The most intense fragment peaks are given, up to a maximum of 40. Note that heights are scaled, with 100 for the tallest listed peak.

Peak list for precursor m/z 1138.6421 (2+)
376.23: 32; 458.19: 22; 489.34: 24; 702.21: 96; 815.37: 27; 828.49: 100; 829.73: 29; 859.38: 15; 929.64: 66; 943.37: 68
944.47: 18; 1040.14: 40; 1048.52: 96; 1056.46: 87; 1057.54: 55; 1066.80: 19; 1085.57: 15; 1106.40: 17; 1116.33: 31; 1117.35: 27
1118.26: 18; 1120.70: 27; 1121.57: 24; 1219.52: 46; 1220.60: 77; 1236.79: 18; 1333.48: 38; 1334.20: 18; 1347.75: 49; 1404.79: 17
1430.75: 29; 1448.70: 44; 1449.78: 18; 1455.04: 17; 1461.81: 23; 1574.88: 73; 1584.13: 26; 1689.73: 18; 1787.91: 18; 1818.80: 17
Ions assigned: y1 +K(tmt) (376.23), y2 +L (489.34), y5 +PLE (828.49), y6 +T (929.64), y7 +Q (1057.54), y8 +Y (1220.60), y9 +L (1333.48), y10 +Q (1461.81), y11 +L (1574.88), y12 +D (1689.73), y13 +E (1818.80), b2 +(tmt)-LD (458.19), b4 +ED (702.21), b5 +L (815.37), b6 +Q (943.37), b7 +L (1056.46), b8 +Y (1219.52), b9 +Q (1347.75), b10 +T (1448.70), b13 +PLE (1787.91), b10-H2O (1430.75), b6+i (944.47), b10+i (1449.78)
Candidate: (tmt)-LDEDLQLYQTPLELK(tmt)
Certainty: secure, 99%
Lower-ranked matches: none
Molecular formula: C98[13C]8H172N20[15N]2O32
Calculated monoisotopic mass: 2275.2717 Da
Mass error: -0.9 ppm
Explained intensity: 70%
Bonds covered: 11 of 14
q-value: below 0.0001
Protein match: Nuclear pore complex protein Nup98-Nup96 (Nup98, Q6PFD9)
Protein positions: 1207-1221
Order not fixed by the main ion series: L1-D2, P11-E13

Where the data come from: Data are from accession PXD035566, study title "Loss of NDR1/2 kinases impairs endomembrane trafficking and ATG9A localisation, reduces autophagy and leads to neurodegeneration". Taxon: Mus musculus. Sample details: strain: C57BL/6J background; material: hippocampus; time: postnatal day 20; extract: total proteome (phospho-enrichment flow-through), high-pH reversed-phase fraction; tmt mix: 5 control and 5 Ndr1/2 double knockout hippocampi; fraction: high-pH fraction 4. Peptides were generated by digestion with trypsin. Precursors were fragmented using CID; instrument: Orbitrap Eclipse. Expect fragment mass errors of up to 0.5 m/z.